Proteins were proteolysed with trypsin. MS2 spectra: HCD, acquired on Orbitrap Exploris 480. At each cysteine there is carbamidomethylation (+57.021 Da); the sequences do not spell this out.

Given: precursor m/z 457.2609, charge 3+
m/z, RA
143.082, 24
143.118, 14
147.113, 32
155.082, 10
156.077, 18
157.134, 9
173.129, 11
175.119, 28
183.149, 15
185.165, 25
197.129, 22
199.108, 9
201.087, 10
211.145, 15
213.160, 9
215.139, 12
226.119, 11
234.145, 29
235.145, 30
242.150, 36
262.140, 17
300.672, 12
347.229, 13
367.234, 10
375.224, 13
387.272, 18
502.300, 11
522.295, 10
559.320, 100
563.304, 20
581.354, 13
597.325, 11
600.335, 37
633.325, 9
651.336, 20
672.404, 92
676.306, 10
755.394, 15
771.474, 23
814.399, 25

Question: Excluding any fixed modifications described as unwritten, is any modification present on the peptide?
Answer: No modification to report.

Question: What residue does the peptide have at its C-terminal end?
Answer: K = lysine.

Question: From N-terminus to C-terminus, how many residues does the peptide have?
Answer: Length: 12 residues.

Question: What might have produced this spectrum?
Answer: YKPLLGTSYISK
Assignment confidence: secure

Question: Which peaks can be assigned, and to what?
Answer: 147.113 = y1, 234.145 = y2, 347.229 = y3, 502.300 = b4, 597.325 = y5, 672.404 = b6, 755.394 = y7

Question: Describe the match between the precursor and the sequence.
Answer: Using the theoretical m/z of 457.2624, one obtains an error of -3.2 ppm.